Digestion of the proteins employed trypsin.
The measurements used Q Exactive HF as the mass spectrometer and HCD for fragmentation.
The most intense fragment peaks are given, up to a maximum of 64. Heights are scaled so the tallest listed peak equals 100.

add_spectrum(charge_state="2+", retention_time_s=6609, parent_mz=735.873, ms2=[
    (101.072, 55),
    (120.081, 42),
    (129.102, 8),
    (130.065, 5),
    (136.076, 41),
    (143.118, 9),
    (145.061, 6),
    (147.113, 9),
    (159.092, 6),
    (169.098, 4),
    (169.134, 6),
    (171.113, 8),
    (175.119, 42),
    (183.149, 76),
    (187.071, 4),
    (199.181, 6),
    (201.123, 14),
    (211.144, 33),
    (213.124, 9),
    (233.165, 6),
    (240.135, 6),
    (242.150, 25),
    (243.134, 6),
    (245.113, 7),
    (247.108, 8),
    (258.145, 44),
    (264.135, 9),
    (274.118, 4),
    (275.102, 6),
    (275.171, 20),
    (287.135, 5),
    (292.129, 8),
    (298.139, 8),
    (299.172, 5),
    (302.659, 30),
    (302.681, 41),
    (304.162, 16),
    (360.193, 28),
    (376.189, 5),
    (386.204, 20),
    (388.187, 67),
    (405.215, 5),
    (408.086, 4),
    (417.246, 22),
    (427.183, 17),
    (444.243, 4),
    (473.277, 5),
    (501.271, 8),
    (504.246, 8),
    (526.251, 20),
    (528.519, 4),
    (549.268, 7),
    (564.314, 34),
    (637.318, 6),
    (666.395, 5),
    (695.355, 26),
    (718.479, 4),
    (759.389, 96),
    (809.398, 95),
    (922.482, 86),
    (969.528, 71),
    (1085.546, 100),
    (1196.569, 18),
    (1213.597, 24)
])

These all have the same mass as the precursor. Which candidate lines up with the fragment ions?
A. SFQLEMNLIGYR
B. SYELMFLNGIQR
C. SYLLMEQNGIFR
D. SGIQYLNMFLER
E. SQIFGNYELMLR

The answer is SGIQYLNMFLER, option D. Matches among the b and y ions: 1 for A, 2 for B, 1 for C, 13 for D and 1 for E.

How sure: secure, 99%
Assignments: y8 1085.55, y6 809.40, y7 922.48, imm(Q) 101.07, b3 258.15, imm(F) 120.08, y1 175.12, imm(Y) 136.08, y4 564.31, y5 695.36, internal-IQ 242.15, y9 1213.60, y3 417.25, b4 386.20, y9-NH3 1196.57, y2 304.16, internal-GI-CO 143.12, internal-QY-CO 264.14, internal-GI 171.11, internal-QY 292.13, b5 549.27, b2 145.06, internal-LE 243.13, b3-H2O 240.14, internal-GIQ 299.17, internal-IQY 405.22, y2-NH3 287.14